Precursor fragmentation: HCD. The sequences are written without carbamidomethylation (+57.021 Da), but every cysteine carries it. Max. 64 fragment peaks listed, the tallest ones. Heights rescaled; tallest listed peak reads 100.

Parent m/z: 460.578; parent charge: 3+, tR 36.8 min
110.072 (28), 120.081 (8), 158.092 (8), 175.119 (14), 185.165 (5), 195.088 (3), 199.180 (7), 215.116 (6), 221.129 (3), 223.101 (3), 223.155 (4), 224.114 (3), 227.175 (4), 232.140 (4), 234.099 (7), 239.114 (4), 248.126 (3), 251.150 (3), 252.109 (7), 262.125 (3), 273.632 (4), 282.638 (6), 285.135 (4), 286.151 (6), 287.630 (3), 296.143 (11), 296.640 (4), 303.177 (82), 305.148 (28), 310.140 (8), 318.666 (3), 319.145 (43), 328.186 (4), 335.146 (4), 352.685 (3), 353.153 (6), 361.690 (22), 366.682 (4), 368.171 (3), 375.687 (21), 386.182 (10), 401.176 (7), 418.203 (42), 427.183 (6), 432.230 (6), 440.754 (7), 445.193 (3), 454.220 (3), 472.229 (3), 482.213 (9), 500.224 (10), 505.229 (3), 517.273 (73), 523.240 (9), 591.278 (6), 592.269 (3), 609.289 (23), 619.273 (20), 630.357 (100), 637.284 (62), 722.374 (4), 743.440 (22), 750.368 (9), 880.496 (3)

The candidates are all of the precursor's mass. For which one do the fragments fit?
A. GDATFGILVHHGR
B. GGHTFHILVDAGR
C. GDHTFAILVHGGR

Answer: B, GGHTFHILVDAGR. Totals of matched b and y ions: 2 for A, 17 for B and 2 for C.

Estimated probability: 99%
Peaks accounted for: y6 630.357; y3 303.177; y5 517.273; b6 637.284; b6++ 319.145; y4 418.203; H immonium 110.072; a6 609.289; y7 743.440; b7++ 375.687; b6-H2O 619.273; y1 175.119; b5 500.224; int(HTF) 386.182; b7 750.368; b5-H2O 482.213; int(HTFH) 523.240; y1-NH3 158.092; F immonium 120.081; b6-H2O++ 310.140; y4-NH3 401.176; b3-H2O 234.099; int(IL-CO) 199.180; b3 252.109; y8++ 440.754; b4 353.153; y2-NH3 215.116; b8++ 432.230; y3-NH3 286.151; b4-H2O 335.146; int(IL) 227.175; int(LVD) 328.186; int(FH) 285.135; int(HI-CO) 223.155; b7-H2O++ 366.682; int(HT) 239.114; y2 232.140; a7 722.374; y8 880.496; int(HI) 251.150; int(HTF-H2O) 368.171; a3 224.114; a5 472.229; int(GH) 195.088